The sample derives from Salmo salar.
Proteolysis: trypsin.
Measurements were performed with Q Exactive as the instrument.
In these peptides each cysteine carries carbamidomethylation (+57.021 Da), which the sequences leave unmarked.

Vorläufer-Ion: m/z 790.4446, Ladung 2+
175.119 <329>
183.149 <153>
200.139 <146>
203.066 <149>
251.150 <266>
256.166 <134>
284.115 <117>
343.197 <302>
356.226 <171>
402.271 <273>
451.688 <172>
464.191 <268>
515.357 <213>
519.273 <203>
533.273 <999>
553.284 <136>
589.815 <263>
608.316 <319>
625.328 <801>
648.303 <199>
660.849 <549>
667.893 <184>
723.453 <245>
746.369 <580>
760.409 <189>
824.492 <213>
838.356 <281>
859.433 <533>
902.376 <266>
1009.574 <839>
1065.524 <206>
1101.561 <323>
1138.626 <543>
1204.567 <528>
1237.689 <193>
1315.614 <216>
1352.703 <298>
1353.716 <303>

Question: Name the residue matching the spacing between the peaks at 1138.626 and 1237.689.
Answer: The step is 99.063; valine (V) has residue mass 99.068 and matches it.

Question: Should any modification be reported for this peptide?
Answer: No reportable modification.

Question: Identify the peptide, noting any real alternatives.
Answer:
1. KVDVEGGATAHIAALK (almost certain)

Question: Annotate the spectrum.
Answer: 533.273 b11^2+; 1009.574 y11; 625.328 b13^2+; 660.849 b14^2+; 1138.626 y12; 1353.716 y14 isotope; 343.197 b3; 1352.703 y14; 402.271 y4; 251.150 internal-HI; 589.815 b12^2+; 723.453 y7; 515.357 y5; 824.492 y8; 1065.524 b11; 1237.689 y13; 256.166 internal-IAA

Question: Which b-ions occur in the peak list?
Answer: b3, b11, b12, b13 and b14.

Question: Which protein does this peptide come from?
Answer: Complement component C7 (CO7, B5X0R1), residues 371 to 386.

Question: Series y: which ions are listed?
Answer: y4, y5, y7, y8, y11, y12, y13 and y14.

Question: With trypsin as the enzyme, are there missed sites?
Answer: The sequence shows 1: after K1.